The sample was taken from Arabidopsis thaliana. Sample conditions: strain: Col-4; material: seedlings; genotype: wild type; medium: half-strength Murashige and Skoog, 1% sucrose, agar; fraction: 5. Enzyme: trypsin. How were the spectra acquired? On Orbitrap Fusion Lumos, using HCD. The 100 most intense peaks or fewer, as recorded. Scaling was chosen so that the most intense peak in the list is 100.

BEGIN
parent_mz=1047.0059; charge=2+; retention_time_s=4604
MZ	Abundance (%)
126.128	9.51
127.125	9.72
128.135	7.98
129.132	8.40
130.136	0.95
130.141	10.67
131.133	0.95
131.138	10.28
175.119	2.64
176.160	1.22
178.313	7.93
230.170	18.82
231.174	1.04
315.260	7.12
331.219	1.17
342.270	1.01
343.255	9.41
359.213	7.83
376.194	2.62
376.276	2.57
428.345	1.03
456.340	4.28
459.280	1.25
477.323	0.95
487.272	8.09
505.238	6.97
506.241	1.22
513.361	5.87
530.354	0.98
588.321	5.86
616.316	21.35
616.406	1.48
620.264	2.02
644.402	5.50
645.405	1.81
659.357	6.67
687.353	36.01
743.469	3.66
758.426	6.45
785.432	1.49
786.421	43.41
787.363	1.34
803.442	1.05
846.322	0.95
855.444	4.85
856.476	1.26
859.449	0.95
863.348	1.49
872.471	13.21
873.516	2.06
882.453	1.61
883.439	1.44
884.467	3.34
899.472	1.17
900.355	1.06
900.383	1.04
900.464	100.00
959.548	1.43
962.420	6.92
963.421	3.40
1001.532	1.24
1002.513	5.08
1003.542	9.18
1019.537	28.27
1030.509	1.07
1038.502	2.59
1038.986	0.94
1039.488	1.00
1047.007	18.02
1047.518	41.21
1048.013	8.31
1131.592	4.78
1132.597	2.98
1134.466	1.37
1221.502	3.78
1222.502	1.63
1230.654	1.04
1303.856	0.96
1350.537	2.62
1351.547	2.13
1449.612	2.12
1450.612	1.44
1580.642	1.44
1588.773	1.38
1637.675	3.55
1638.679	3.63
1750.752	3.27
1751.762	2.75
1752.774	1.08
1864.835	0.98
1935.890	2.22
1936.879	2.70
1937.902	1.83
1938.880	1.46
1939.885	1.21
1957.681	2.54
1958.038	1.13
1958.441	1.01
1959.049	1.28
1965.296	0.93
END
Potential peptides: {"(tmt)-ILGMVESGDVNEDESNR": "99%"}
Formula: C82[13C]4H142N23[15N]O34S
Bond coverage: 13 of 16
Protein: COP1-interactive protein 1 (CIP1, F4JZY1)
Taxon: Arabidopsis thaliana
Neutral mass: 2091.997 Da
Fragment assignments: 175.119 -> y(1)+ | 376.194 -> y(3)+ | 505.238 -> y(4)+ | 620.264 -> y(5)+ | 863.348 -> y(7)+ | 962.420 -> y(8)+ | 1134.466 -> y(10)+ | 1221.502 -> y(11)+ | 1350.537 -> y(12)+ | 1449.612 -> y(13)+ | 1580.642 -> y(14)+ | 1637.675 -> y(15)+ | 1750.752 -> y(16)+ | 343.255 -> b(1)+ | 456.340 -> b(2)+ | 513.361 -> b(3)+ | 644.402 -> b(4)+ | 743.469 -> b(5)+ | 959.548 -> b(7)+ | 1131.592 -> b(9)+ | 1230.654 -> b(10)+ | 1588.773 -> b(13)+ | 846.322 -> y(7)-NH3+ | 315.260 -> a(1)+ | 428.345 -> a(2)+ | 616.406 -> a(4)+ | 1038.502 -> precursor-NH3++ | 1047.007 -> precursor++ | 230.170 -> tag ion | 126.128 -> reporter ion | 127.125 -> reporter ion | 128.135 -> reporter ion | 129.132 -> reporter ion | 130.136 -> reporter ion | 130.141 -> reporter ion | 131.133 -> reporter ion | 131.138 -> reporter ion | 231.174 -> tag ion iso1 | 506.241 -> y(4)+ iso1 | 645.405 -> b(4)+ iso1 | 963.421 -> y(8)+ iso1 | 1132.597 -> b(9)+ iso1 | 1222.502 -> y(11)+ iso1 | 1351.547 -> y(12)+ iso1 | 1450.612 -> y(13)+ iso1 | 1638.679 -> y(15)+ iso1 | 1751.762 -> y(16)+ iso1 | 1752.774 -> y(16)+ iso2